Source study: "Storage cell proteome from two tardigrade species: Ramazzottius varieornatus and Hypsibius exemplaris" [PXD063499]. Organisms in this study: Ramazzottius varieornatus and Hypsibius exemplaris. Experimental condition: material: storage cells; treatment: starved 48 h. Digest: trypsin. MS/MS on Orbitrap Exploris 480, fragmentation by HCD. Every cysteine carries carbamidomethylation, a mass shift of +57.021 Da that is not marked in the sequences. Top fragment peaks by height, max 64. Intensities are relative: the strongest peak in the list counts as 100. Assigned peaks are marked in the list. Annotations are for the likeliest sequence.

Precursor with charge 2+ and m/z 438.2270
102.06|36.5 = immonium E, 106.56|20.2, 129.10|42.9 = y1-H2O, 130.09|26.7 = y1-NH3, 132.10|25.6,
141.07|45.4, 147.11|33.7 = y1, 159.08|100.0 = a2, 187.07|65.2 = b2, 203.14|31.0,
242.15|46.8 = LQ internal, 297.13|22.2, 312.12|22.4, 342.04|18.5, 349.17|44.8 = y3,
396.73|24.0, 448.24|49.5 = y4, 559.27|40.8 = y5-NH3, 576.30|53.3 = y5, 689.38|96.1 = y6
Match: GELQVSDK (prob. 99%)
PTMs: none | Monoisotopic mass: 874.4396 Da | Bond coverage: 5 of 7 | Observed mass: 874.439 Da